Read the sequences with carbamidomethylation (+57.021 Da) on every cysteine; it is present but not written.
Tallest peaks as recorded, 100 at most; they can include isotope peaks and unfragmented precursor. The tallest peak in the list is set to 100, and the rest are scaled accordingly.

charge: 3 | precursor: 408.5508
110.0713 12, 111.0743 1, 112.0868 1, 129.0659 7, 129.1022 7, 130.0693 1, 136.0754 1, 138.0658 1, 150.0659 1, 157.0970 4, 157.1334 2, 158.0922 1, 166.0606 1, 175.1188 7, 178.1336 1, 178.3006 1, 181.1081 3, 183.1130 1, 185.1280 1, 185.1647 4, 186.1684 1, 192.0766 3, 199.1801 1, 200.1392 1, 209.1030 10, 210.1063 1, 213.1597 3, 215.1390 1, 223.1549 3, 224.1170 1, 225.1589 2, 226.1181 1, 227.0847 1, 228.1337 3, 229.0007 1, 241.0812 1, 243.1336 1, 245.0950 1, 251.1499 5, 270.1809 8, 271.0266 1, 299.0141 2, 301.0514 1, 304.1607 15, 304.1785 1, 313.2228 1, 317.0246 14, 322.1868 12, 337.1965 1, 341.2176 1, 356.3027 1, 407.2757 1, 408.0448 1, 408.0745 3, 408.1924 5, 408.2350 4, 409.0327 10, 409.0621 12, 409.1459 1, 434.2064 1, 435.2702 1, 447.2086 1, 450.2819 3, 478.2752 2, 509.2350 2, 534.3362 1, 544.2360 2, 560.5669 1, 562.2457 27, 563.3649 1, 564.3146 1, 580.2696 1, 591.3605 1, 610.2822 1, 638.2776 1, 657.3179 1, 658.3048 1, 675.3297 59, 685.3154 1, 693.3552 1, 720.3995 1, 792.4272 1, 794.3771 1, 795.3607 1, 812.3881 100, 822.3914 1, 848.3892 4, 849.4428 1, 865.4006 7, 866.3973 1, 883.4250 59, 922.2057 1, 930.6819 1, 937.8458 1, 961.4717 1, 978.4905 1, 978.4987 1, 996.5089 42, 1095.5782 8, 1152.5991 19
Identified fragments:
  110.0713 imm H
  111.0743 imm H M+1
  112.0868 imm R-NH3
  129.0659 b2
  129.1022 internal-GV-CO
  130.0693 b2 M+1
  157.0970 internal-GV
  157.1334 internal-LA-CO
  158.0922 y1-NH3
  175.1188 y1
  181.1081 internal-AH-CO
  185.1280 internal-LA
  185.1647 internal-VL-CO
  186.1684 internal-VL-CO M+1
  200.1392 a3
  209.1030 internal-AH
  210.1063 internal-AH M+1
  213.1597 internal-VL
  215.1390 internal-LE-CO
  223.1549 internal-HL-CO
  228.1337 b3
  243.1336 internal-LE
  251.1499 internal-HL
  270.1809 internal-GVL
  304.1607 y2
  313.2228 a4
  322.1868 internal-LAH
  341.2176 b4
  435.2702 internal-LAHL
  509.2350 internal-HLEE
  544.2360 y4-H2O
  562.2457 y4
  657.3179 y5-H2O
  658.3048 y5-NH3
  675.3297 y5
  794.3771 y6-H2O
  795.3607 y6-NH3
  812.3881 y6
  883.4250 y7
  978.4987 y8-H2O
  996.5089 y8
  1095.5782 y9
  1152.5991 y10
Call: AGVLAHLEEER 99%
Molecular formula: C52H86N16O18; Calculated monoisotopic mass: 1222.6306 Da; Matched intensity: 82%; Measured neutral mass: 1222.631 Da; Residues whose order the peaks leave open: none

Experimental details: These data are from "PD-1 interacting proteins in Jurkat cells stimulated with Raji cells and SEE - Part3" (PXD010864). Sample origin: Homo sapiens. The sample: strain: Jurkat T cells with Raji B cells; material: cell lysate; extract: Strep-Tactin affinity purification of PD-1 complexes. enzyme=trypsin. MS/MS acquired on Orbitrap Fusion Lumos. Fragment m/z values are singly charged equivalents where a charge could be assigned, and as recorded otherwise.